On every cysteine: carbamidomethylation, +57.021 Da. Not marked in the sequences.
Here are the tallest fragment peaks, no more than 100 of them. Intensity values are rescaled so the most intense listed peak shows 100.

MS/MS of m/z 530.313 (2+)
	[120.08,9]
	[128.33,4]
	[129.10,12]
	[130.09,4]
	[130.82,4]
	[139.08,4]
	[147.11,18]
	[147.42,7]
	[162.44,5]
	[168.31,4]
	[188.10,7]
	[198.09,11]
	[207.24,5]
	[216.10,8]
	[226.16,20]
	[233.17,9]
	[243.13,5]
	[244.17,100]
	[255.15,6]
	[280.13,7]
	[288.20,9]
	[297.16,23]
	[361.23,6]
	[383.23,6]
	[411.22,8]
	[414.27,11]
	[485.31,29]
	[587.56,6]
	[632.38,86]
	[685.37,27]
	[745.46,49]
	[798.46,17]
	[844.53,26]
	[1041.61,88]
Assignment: QSVIFAGLPK
Assignment confidence: 99%
Runners-up: n/a
Modifications: none; Calculated monoisotopic mass: 1058.6124 Da; Cleavages seen: 7 of 9; From protein: acetyl-CoA C-acetyltransferase (LOC113498020, A0A7E5VZE2); Position in protein: 100-109; Neutral mass: 1058.611 Da
Peak annotations:
120.08,imm. F
129.10,y1-H2O
130.09,y1-NH3
147.11,y1
188.10,a2
198.09,b2-H2O
216.10,b2
226.16,y2-H2O
244.17,y2
297.16,b3-H2O
411.22,b4-NH3
414.27,y4
485.31,y5
632.38,y6
685.37,b7-H2O
745.46,y7
798.46,b8-H2O
844.53,y8

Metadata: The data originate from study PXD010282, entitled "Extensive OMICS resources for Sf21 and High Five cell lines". Species listed for the study: Spodoptera frugiperda and Trichoplusia ni. Digestion enzyme: trypsin. Multiply charged fragments may be listed at their singly charged m/z, since the data were charge-deconvoluted.